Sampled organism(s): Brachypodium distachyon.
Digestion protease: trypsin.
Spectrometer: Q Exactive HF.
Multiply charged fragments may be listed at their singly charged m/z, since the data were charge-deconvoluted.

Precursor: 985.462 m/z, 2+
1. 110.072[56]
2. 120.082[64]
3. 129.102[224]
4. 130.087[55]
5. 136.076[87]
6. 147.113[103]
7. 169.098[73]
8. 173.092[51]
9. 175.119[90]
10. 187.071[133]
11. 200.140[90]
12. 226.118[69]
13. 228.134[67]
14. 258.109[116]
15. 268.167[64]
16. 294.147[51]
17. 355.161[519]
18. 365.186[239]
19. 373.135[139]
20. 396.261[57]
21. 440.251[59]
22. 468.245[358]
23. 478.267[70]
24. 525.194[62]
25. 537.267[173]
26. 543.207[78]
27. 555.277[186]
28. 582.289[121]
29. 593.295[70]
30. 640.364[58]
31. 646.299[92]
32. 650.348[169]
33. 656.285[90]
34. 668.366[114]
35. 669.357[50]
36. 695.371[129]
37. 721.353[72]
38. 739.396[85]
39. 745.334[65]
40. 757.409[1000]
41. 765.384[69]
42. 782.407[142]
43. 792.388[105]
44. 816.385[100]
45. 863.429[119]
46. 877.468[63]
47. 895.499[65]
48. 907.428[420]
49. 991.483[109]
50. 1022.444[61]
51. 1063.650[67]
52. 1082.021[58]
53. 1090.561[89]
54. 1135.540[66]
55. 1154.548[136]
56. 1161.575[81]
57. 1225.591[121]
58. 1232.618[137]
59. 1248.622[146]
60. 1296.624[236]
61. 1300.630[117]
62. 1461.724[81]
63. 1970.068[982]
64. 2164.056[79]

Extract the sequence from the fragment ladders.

With a charge of 2+, the precursor at m/z 985.462 amounts to 1968.909 Da as a neutral molecule.

y ladder, starting at 19.018 for water plus a proton, read from the C-terminus:
y1 147.113: +128.095 = K
y2 294.147: +147.034 = M(+15.99)
y3 365.186: +71.039 = A
y4 478.267: +113.081 = L/I
y5 593.295: +115.028 = D
y6 721.353: +128.058 = Q
y7 792.388: +71.035 = A
y8 863.429: +71.041 = A
y9 991.483: +128.054 = Q
y10 1154.548: +163.065 = Y
y11 1225.591: +71.043 = A
y12 1296.624: +71.033 = A
The gap from the last y ion to the whole peptide (MH+) is 673.29, which corresponds to a gap of unknown composition

Reading from the N-terminal end, the b series starts at a proton (1.007):
b? 187.071: +186.064 = a gap, perhaps W, or A + D, or E + G
b? 258.109: +71.038 = A
b? 373.135: +115.026 = D
b? 745.334: +372.199 = a gap of unknown composition

From b 373.135, y 1296.624 and the neutral mass: 301.16 = a gap of unknown composition

Combined: [186.064 Da]AD[301.16 Da]AAYQAAQDLAM[Oxidation]K. These steps give only the mass of each gap. Mass does not tell L from I, so L stands for either.

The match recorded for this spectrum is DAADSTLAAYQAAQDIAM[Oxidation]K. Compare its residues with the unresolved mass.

The gap of 186.064 is DA, calculated 186.064.
The gap of 301.16 is STL, calculated 301.164.
The whole peptide comes to 1968.910 Da, against 1968.909 measured.

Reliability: very high
What each peak is:
ion	m/z
y1-18	129.102
y1-17	130.087
imm(Y)	136.076
y1	147.113
b2	187.071
b3	258.109
y2	294.147
y3	365.186
b4	373.135
y4	478.267
b6-18	543.207
y5	593.295
b7-18	656.285
y6	721.353
b8	745.334
y7	792.388
y8	863.429
y9	991.483
y10	1154.548
y11	1225.591
y12-64	1232.618
y12	1296.624